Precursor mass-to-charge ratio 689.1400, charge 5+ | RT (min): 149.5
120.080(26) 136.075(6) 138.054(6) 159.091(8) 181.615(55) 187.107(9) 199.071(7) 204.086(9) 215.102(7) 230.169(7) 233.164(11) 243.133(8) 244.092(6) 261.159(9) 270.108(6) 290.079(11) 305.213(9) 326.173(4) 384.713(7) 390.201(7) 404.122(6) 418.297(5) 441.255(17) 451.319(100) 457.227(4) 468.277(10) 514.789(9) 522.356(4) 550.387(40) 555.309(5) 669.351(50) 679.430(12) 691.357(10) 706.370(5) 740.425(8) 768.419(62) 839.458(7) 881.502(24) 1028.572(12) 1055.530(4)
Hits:
#1 (+304.21)-YSNVIFLEVDVDDC(+57.02)QDVASEC(+57.02)EVK(+304.21) [0.90]
PTMs: a TMTpro tag on the N-terminus, carbamidomethylation on C14, carbamidomethylation on C21 and a TMTpro tag on K24; Theoretical neutral mass: 3440.6613 Da; Error: +0.7 ppm; Intensity explained: 74%; Bonds covered: 11 of 23; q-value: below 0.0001; Source protein: Thioredoxin (TXN, P10599); Organism: Homo sapiens; Residues whose order the peaks leave open: L7-A18, S19-E20
Fragment matches: y1 at 451.32; y2 at 550.39; y3 at 679.43; y4 at 839.46; y6 at 1055.53; b1 at 468.28; b2 at 555.31; b3 at 669.35; b4 at 768.42; b5 at 881.50; b6 at 1028.57; a4 at 740.43; int. VD-CO at 187.11; int. VD at 215.10; int. IF-CO at 233.16; int. LE at 243.13; int. QD at 244.09; int. IF at 261.16; int. EC(+57.02) at 290.08; int. FLE at 390.20; int. DC(+57.02)Q at 404.12; int. LEVD at 457.23; imm. F at 120.08; imm. Y at 136.08; tag ion at 305.21

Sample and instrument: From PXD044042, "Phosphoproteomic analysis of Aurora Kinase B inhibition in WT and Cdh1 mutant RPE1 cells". Derived from Homo sapiens. Urea lysis, reduction/alkylation, LysC/trypsin digestion, TMT16 labelling, pooling, Fe-NTA phosphopeptide enrichment, StageTip desalting; hrMS2 on Orbitrap Eclipse (flow-through fractionated by basic reverse phase for RTS-SPS-MS3). The proteins had been digested by trypsin. Data were collected with HCD fragmentation on Orbitrap Eclipse.